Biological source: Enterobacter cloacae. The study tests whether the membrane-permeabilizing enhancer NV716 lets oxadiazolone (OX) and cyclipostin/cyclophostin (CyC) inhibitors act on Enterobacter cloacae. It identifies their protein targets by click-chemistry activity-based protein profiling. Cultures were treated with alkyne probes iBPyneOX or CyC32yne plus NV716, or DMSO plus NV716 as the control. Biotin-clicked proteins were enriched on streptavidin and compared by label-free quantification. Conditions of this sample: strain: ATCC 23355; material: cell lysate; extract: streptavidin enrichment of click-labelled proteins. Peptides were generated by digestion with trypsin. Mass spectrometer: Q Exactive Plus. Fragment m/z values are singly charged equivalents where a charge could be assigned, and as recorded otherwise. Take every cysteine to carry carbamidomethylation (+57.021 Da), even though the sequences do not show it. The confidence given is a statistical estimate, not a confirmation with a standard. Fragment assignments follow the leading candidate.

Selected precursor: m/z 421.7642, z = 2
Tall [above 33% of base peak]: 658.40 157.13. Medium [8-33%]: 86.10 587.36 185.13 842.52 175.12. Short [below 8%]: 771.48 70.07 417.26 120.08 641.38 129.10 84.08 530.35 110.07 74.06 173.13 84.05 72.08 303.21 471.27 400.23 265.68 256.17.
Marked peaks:
| m/z | ion |
|---|---|
| 84.08 | imm(K-17) |
| 86.10 | imm(L/I) |
| 157.13 | a(2) |
| 175.12 | y(1) |
| 185.13 | b(2) |
| 256.17 | b(3) |
| 265.68 | y(4)^2 |
| 303.21 | y(2) |
| 400.23 | y(3)-17 |
| 417.26 | y(3) |
| 530.35 | y(4) |
| 587.36 | y(5) |
| 641.38 | y(6)-17 |
| 658.40 | y(6) |
| 771.48 | y(7) |
| 842.52 | parent |
Interpretation: AIAGLNKR
How sure: 0.99
Alternative assignments: none in contention
Precursor mass error: +0.5 ppm; Intensity explained: 93%; Cleavages seen: 7 of 7; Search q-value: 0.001; Protein match: Glycine dehydrogenase (decarboxylating) (gcvP, A0A2T4XXP2); Measured neutral mass: 841.514 Da; Residues the ladder does not order: none